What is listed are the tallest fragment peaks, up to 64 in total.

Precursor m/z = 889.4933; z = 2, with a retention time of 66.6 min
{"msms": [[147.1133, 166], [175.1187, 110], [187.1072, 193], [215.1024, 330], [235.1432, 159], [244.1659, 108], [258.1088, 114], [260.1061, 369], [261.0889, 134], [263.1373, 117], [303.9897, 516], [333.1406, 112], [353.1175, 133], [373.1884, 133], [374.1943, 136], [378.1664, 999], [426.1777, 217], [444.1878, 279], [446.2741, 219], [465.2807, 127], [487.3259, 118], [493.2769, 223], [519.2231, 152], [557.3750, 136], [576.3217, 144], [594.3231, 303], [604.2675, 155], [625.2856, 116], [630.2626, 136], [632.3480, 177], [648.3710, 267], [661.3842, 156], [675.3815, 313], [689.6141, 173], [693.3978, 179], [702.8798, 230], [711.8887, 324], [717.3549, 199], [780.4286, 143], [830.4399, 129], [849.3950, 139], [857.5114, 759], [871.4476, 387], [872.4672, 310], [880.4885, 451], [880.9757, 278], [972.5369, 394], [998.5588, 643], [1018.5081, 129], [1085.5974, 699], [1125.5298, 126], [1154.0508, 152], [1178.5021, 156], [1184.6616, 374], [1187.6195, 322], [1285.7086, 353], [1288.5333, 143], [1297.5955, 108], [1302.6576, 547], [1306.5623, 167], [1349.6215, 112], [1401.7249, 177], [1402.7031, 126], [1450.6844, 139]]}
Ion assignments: 175.12 -> y1 +R | 557.38 -> y5 | 998.56 -> y10 | 1085.60 -> y11 +S | 1184.66 -> y12 +V | 1285.71 -> y13 +T | 711.89 -> y14++ +H | 493.28 -> b4 | 594.32 -> b5 +T | 693.40 -> b6 +V | 780.43 -> b7 +S | 702.88 -> y14-H2O++ | 675.38 -> b6-H2O | 1302.66 -> b13-H2O | 465.28 -> a4 | 880.49 -> parent-H2O++ | 880.98 -> parent-NH3++ | 258.11 -> internal AAD
Potential peptides:
* LLEHTVSPSAADVLVAR 90%
Bond coverage: 7 of 16
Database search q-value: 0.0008
Source protein: Tether containing UBX domain for GLUT4 (ASPSCR1, A5PK76)
Protein positions: 474-490
Protein's organism: Bos taurus
Measured neutral mass: 1776.972 Da
Stretches of unproven order: L1-E3, P8-D12, V13-A16
Another precursor seems to contribute: DVYVDSQDPVSSLQVK (2+), giving 147.11 -> y1 | 215.10 -> b2 | 378.17 -> b3 | 487.33 -> y4 | 661.38 -> y6 | 857.51 -> y8 | 972.54 -> y9 | 1187.62 -> y11 | 1401.72 -> y13

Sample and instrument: The sample was sourced from Bos taurus. Sample conditions: material: testes parenchyma. Proteins were subjected to digestion with trypsin. Fragmentation by HCD; spectra measured on Q Exactive.